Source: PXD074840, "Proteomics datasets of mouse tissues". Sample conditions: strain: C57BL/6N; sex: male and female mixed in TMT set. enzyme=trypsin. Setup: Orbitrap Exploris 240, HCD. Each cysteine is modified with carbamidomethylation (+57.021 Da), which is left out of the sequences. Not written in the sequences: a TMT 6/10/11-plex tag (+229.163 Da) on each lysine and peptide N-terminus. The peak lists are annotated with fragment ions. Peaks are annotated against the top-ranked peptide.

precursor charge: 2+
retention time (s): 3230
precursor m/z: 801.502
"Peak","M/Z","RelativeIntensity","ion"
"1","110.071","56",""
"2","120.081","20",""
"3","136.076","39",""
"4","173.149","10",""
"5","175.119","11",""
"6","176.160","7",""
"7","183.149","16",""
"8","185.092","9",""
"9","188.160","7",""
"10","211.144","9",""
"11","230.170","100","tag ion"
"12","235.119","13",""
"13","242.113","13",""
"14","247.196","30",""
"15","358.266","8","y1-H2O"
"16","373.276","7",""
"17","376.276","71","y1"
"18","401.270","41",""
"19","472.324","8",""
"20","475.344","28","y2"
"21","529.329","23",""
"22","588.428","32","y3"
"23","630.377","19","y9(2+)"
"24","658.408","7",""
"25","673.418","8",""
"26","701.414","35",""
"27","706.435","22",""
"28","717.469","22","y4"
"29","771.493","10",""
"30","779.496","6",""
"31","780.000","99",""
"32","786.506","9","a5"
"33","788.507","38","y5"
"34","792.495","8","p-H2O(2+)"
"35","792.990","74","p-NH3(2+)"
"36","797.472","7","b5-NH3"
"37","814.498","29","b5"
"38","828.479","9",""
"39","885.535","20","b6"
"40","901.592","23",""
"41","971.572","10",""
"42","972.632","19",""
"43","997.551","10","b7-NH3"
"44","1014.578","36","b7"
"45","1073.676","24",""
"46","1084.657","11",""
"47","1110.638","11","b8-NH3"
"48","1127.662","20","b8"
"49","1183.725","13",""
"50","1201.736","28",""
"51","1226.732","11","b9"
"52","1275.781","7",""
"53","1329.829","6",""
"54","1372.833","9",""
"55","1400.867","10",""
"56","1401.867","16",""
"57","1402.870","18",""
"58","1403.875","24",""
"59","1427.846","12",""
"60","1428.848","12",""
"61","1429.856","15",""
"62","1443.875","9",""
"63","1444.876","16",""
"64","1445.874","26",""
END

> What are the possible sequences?
ISRLDAELVK
Assignment confidence: 0.95